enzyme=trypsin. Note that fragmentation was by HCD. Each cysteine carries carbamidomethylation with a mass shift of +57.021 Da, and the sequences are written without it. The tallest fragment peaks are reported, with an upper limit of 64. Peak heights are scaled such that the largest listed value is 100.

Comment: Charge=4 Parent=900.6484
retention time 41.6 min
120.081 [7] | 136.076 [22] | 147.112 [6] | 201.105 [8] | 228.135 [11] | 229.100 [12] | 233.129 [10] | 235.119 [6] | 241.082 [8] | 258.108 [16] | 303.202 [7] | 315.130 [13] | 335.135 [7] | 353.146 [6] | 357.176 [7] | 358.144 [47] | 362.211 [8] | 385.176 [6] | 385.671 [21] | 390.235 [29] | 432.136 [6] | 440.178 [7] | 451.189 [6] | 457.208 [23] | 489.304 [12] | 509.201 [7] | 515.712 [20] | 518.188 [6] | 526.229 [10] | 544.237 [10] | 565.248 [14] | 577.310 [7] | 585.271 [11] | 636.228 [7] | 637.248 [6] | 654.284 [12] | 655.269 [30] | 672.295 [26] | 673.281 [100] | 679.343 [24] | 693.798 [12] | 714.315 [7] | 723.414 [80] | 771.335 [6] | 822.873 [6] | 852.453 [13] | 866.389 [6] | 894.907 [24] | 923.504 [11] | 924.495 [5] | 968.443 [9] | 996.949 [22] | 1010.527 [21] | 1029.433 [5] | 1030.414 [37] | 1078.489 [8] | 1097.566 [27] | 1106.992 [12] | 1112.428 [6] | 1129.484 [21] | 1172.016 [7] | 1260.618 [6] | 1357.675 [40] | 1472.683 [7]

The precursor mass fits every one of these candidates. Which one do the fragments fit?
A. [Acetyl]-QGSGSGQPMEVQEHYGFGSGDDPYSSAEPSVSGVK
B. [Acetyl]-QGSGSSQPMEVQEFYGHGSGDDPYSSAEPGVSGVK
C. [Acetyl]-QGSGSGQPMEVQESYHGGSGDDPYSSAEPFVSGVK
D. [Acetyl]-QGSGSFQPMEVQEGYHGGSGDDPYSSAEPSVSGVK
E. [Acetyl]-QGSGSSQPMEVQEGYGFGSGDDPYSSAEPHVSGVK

[Acetyl]-QGSGSSQPMEVQEGYGFGSGDDPYSSAEPHVSGVK, option E. A count of matched b and y ions gives 5 for A, 7 for B, 7 for C, 5 for D and 23 for E.

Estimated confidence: 90%
Marked peaks: immonium F (120.081) | immonium Y (136.076) | y1 (147.112) | internal PM-CO (201.105) | internal VQ (228.135) | internal PM (229.100) | internal PH (235.119) | internal QE (258.108) | y3 (303.202) | b3 (315.130) | internal EVQ (357.176) | internal PME (358.144) | y7²⁺ (362.211) | y4 (390.235) | y5 (489.304) | internal PHVSGV (577.310) | internal PMEVQ (585.271) | y13²⁺ (679.343) | internal PMEVQE (714.315) | y7 (723.414) | b8 (771.335) | y16²⁺ (822.873) | y8 (852.453) | y17²⁺ (866.389) | y18²⁺ (894.907) | y9 (923.504) | y19²⁺ (968.443) | y20²⁺ (996.949) | y10 (1010.527) | y21²⁺ (1078.489) | y11 (1097.566) | y22²⁺ (1106.992) | y12 (1260.618) | y13 (1357.675) | y14 (1472.683)